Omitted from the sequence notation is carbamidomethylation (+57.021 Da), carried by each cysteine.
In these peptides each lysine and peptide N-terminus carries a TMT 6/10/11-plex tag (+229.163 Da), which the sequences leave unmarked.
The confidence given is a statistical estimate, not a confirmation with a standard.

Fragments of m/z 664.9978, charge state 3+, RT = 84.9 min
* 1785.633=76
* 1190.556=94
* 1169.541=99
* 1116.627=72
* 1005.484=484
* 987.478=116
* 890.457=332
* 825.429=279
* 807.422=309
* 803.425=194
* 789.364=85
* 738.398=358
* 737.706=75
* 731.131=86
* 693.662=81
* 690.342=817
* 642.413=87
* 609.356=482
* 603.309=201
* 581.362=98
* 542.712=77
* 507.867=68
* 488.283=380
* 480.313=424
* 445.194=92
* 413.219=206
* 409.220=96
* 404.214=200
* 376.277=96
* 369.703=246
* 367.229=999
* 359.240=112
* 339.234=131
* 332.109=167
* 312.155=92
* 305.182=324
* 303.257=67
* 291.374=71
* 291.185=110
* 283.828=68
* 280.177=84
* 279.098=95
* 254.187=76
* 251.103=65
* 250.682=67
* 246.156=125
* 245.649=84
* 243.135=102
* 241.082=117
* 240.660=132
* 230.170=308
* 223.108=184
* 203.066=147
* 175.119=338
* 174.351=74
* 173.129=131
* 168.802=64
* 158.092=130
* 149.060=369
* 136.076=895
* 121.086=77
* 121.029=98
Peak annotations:
y1: 175.119
y2: 246.156
y3: 359.240
y4: 488.283
y5: 603.309
y6: 690.342
y7: 803.425
y8: 890.457
y9: 1005.484
b1: 367.229
b2: 480.313
b2(2+): 240.660
b3: 609.356
b3(2+): 305.182
b4: 738.398
b4(2+): 369.703
b5: 825.429
b5(2+): 413.219
b8: 1190.556
y1-17: 158.092
y9-18: 987.478
b5-18: 807.422
b5-18(2+): 404.214
a1: 339.234
a3: 581.362
internal DS: 203.066
internal SY-28: 223.108
internal LE: 243.135
internal SY: 251.103
internal YD: 279.098
internal SDE: 332.109
internal LSDE: 445.194
imm Y: 136.076
intact tag: 230.170
Proposed peptide: HLEESYDSLSDELAR (99%)
Modifications: only the fixed ones; Precursor error: +3.8 ppm; Backbone bonds with an ion: 14 of 14; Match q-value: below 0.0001; Protein match: Kinesin heavy chain isoform 5A (Kif5a, P33175); Species: Mus musculus

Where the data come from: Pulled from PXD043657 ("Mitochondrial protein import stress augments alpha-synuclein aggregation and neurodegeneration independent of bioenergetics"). The origin of the sample is Mus musculus. Mouse model of Parkinson disease expressing A53T alpha-synuclein was compared with the same model carrying a mild mitochondrial protein import clogger (Ant1 mutant). Detergent-insoluble fractions of spinal cord were analysed by TMT proteomics to find co-aggregating mitochondrial proteins. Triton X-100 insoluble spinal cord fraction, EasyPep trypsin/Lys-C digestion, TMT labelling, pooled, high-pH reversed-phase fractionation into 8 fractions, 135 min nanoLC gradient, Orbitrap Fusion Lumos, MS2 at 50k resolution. The sample: material: spinal cord, Triton X-100 insoluble fraction; extract: 0.5% Triton X-100 insoluble fraction. Proteolytic enzyme: trypsin. The mass spectrometer used for acquisition was Orbitrap Fusion Lumos.